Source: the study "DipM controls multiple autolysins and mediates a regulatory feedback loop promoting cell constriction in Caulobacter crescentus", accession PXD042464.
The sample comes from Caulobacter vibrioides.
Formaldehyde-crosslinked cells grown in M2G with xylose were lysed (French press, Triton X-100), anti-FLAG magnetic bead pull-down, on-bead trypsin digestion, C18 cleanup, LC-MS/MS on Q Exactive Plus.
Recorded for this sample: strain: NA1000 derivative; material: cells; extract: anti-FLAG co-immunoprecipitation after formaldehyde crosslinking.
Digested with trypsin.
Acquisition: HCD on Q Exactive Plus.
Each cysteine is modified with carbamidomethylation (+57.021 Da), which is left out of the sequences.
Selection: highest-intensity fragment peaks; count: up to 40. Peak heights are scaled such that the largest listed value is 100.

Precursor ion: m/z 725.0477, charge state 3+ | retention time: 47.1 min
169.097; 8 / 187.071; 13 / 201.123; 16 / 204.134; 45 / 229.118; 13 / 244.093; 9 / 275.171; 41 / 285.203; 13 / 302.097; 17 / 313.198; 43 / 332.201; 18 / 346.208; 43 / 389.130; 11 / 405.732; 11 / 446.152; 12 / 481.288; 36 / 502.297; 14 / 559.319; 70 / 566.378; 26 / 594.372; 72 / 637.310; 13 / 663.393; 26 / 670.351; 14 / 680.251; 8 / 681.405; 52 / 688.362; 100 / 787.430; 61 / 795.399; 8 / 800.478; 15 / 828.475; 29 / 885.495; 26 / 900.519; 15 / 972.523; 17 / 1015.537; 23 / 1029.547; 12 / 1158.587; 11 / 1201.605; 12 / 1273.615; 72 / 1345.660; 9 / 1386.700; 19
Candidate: RGVPAISFGSGEDLVEGGVAAGK (0.99)
Modified residues: none; Theoretical neutral mass: 2172.1175 Da; Share of listed intensity explained: 97%; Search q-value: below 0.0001; From protein: M28-family zinc peptidase (CCNA_03205, A0A0H3CE84); Organism: Caulobacter vibrioides; Order not shown by the fragments: R1-V3, P4-A5, G18-V19, G22-K23
Peaks accounted for: internal PA = 169.097, internal GE = 187.071, internal IS = 201.123, y2 = 204.134, internal DL = 229.118, internal EGG = 244.093, y3 = 275.171, a3 = 285.203, internal GED = 302.097, b3 = 313.198, b7-H2O++ = 332.201, y4 = 346.208, internal SGED = 389.130, b8-H2O++ = 405.732, b5 = 481.288, y6 = 502.297, y7 = 559.319, a6 = 566.378, b6 = 594.372, b13++ = 637.310, b7-H2O = 663.393, y8-H2O = 670.351, b7 = 681.405, y8 = 688.362, y9 = 787.430, a8 = 800.478, b8 = 828.475, b9 = 885.495, y10 = 900.519, b10 = 972.523, y11 = 1015.537, b11 = 1029.547, b12 = 1158.587, y13 = 1201.605, b13 = 1273.615, y15 = 1345.660, b14 = 1386.700